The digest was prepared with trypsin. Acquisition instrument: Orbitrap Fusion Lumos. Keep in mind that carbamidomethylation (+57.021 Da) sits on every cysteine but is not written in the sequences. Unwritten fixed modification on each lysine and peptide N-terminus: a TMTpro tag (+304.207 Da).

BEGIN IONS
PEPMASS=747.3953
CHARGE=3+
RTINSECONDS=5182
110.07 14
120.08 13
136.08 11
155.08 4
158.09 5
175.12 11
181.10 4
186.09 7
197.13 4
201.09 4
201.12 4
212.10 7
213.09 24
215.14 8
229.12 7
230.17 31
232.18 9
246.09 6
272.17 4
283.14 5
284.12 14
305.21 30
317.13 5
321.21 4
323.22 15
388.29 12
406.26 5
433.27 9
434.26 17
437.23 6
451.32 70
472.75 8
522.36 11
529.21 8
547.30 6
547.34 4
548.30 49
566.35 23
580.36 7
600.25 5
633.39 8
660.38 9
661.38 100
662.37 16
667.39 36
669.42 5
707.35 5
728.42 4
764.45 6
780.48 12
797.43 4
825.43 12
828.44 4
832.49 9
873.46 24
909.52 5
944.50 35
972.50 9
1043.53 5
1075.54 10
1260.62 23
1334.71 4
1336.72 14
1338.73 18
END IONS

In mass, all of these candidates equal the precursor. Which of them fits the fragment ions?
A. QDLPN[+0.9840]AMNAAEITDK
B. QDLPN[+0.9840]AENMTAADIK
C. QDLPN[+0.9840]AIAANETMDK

Option: A; peptide: QDLPN[+0.9840]AMNAAEITDK. In terms of matched b and y ions, the counts are 12 for A, 6 for B and 7 for C.

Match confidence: 95%
Explained peaks:
ion	m/z
NA-CO internal	158.09
NA internal	186.09
IT-H2O internal	197.13
AE internal	201.09
DL-CO internal	201.12
PN[+0.9840] internal	213.09
IT internal	215.14
DL internal	229.12
MN internal	246.09
PN[+0.9840]A internal	284.12
whole tag	305.21
AMN internal	317.13
b(1)	433.27
y(1)	451.32
PN[+0.9840]AMN internal	529.21
b(2)	548.30
y(2)	566.35
PN[+0.9840]AMNA internal	600.25
a(3)	633.39
b(3)	661.38
y(3)	667.39
y(4)	780.48
b(5)	873.46
y(5)	909.52
b(6)	944.50
b(7)	1075.54
b(9)	1260.62